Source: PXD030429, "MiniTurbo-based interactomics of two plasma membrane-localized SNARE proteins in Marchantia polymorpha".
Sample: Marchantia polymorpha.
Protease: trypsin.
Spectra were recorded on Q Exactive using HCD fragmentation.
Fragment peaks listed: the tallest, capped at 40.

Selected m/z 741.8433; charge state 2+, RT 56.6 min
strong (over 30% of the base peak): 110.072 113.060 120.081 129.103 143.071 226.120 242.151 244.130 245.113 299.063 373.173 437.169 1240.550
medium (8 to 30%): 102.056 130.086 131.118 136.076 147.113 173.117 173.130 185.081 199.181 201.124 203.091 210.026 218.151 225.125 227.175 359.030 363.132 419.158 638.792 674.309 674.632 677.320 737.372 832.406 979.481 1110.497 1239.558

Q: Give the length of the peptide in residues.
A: 12 residues in total.

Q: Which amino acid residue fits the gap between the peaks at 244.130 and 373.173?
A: It works out to 129.043, which fits glutamate (E) (residue mass 129.043).

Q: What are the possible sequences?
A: DKEMFNLEEEAK
Confidence in the match: confident

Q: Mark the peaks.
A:
102.06: immonium E
120.08: immonium F
129.10: y1-H2O+
130.09: y1-NH3+
147.11: y1+
201.12: y2-NH3+
218.15: y2+
226.12: b2-H2O+
244.13: b2+
373.17: b3+
832.41: y7+
979.48: y8+
1239.56: y10+

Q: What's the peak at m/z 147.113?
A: The signal at m/z 147.113 corresponds to y1+, namely the last residue (K), charge 1+.

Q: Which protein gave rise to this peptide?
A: GTD-binding domain-containing protein (Mp_6g15460, A0AAF6BSC3), residues 520 to 531 (other genes whose proteins hold it: 1).

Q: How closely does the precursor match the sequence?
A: The theoretical m/z is 741.8427, which gives an error of +0.8 ppm.